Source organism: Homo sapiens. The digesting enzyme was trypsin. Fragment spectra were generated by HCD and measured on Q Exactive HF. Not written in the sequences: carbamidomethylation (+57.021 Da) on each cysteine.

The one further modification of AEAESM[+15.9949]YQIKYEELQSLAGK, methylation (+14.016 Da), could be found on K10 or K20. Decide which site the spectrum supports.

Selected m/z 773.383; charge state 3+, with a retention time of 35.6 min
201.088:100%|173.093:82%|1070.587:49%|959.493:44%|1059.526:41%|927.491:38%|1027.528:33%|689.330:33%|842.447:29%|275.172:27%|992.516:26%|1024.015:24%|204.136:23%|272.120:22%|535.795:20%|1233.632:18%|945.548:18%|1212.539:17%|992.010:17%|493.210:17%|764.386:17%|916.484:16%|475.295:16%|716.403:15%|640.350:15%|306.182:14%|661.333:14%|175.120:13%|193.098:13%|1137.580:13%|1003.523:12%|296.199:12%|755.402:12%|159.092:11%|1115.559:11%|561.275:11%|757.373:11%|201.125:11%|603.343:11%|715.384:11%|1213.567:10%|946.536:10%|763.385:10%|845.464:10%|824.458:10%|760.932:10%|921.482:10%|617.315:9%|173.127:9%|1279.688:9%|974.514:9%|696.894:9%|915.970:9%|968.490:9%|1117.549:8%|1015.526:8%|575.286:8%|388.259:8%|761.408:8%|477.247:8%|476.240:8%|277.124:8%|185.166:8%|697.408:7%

Agreement with y2 at 204.136, y3 at 275.172 and y5 at 475.295 is found for K10 but not for K20. The modification sits at K10, so the peptide is AEAESM[+15.9949]YQIK[+14.0157]YEELQSLAGK.

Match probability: 0.90
What each peak is: a2 (173.093), internal SL-CO (173.127), b2 (201.088), internal SL (201.125), y2 (204.136), b3 (272.120), y3 (275.172), internal K[+14.0157]Y (306.182), y4 (388.259), y5 (475.295), y6 (603.343), y11²⁺ (640.350), y12²⁺ (696.894), y13²⁺ (760.932), y14²⁺ (842.447), y8 (845.464), y15²⁺ (915.970), y16-CH4SO²⁺ (927.491), y16²⁺ (959.493), y9 (974.514), y17-CH4SO²⁺ (992.010), y17-CH4SO²⁺ iso1 (992.516), y17²⁺ (1024.015), y18-CH4SO²⁺ (1027.528), y18²⁺ (1059.526), b10-CH4SO (1117.549), y10 (1137.580), y11 (1279.688)